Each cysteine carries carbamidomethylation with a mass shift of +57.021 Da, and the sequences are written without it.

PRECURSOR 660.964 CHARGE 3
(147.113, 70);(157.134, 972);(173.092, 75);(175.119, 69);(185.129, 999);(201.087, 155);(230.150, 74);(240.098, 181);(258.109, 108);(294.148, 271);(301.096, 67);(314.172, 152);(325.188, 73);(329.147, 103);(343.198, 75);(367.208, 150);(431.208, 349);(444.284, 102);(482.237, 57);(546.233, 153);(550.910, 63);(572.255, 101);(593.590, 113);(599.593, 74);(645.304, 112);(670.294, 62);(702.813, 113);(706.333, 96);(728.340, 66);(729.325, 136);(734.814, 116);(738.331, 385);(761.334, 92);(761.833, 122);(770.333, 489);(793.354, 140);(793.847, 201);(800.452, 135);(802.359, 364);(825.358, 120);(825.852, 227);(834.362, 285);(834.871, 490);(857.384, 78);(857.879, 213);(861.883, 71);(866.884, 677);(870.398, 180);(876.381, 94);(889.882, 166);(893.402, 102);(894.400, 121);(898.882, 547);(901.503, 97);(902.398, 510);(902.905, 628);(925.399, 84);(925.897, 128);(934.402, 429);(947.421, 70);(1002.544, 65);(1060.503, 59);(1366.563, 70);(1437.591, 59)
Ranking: {"LAEQAERFDEM(+15.99)VDHM(+15.99)K": 0.99}
Mods: oxidation on M11 and oxidation on M15 | Calculated mass: 1979.8717 Da | Bond coverage: 12 of 15 | Protein: 14-3-3-like protein (1433:1, D7FN58) | Residues: 13-28 | Residues whose order the peaks leave open: R7-D9, E10-M11
Peak annotations:
147.113	y1
157.134	a2
173.092	int. AE-28
185.129	b2
201.087	int. AE
230.150	y2-64
240.098	int. EQ-18
258.109	int. EQ
294.148	y2
314.172	b3
329.147	int. AEQ
367.208	y3-64
431.208	y3
482.237	y4-64
546.233	y4
599.593	y14^3
645.304	y5
670.294	y10^2
702.813	y11-64^2
728.340	y6-64
734.814	y11^2
738.331	y12-64^2
761.334	y12-18^2
761.833	y12-18^2 13C
770.333	y12^2
802.359	y13-64^2
825.358	y13-18^2
825.852	y13-17^2
834.362	y13^2
834.871	y13^2 13C
857.384	y7-64
866.884	y14-64^2
889.882	y14-18^2
898.882	y14^2
902.398	y15-64^2
902.905	y15-64^2 13C
925.399	y15-18^2
925.897	y15-17^2
934.402	y15^2
1060.503	b9

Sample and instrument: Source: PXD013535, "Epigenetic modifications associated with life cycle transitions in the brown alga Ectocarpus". The sample was taken from Ectocarpus siliculosus. Cleaved with trypsin. Instrument = Q Exactive HF-X; fragmentation = HCD.